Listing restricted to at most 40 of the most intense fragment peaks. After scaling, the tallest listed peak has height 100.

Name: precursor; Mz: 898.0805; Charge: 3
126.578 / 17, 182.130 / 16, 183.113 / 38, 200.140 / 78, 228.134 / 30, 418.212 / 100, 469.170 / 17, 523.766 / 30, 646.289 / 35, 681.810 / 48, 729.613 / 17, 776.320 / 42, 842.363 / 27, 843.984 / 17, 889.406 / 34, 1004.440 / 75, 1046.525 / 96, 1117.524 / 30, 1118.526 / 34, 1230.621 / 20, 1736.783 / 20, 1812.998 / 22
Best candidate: QVSADDKDVSNSSELLDLDNEPC[Propionamide]K
Probability correct: 40%
Lower-ranked matches: none
Precursor neutral mass: 2691.220 Da
Identified fragments: 418.212 = y3, 776.320 = y6, 889.406 = y7, 1004.440 = y8, 1117.524 = y9, 1230.621 = y10, 228.134 = b2, 842.363 = b8-NH3, 200.140 = a2, 1118.526 = y9 M+1

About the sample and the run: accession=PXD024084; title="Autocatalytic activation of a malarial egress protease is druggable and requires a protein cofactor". The sample material stems from Plasmodium falciparum 3D7. Schizont lysates were immunoprecipitated with anti-HA magnetic beads, separated by SDS-PAGE, and Coomassie bands were excised and digested in-gel with trypsin. Nano-LC on a C18 EasySpray column, DDA on an Orbitrap Fusion Lumos. Sample details: material: schizonts (in human erythrocytes); extract: anti-HA immunoprecipitate, SDS-PAGE gel band; fraction: gel band D. The enzyme used for digestion was trypsin. For these measurements the instrument was Orbitrap Fusion Lumos and fragmentation was done by HCD.